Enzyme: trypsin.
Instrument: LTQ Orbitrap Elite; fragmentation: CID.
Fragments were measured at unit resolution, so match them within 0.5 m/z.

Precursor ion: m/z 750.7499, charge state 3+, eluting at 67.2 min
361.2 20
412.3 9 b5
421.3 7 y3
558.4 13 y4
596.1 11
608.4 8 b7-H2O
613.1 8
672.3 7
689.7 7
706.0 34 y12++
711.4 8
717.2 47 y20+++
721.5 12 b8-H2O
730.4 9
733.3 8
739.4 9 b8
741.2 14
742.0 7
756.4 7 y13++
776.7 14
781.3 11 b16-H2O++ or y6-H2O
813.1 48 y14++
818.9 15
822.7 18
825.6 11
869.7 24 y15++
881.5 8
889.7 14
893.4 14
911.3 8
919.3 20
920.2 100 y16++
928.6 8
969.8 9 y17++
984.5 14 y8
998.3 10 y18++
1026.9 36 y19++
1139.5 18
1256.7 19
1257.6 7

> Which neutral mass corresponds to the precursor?
The calculation (m/z − 1.00728) × 3 returns 2249.228 Da.

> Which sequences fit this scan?
#1 TPGGVTLITPESLGQQLHFVR: confident, 99%

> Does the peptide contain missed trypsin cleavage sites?
Missed sites: 0.

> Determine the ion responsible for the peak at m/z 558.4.
m/z 558.4 corresponds to y4, i.e. the last 4 residues (HFVR), charge 1+.

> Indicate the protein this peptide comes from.
Glucose-1-phosphate adenylyltransferase (glgC, A0A1E7YM30), residues 416 to 436.

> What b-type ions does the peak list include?
b5 and b8.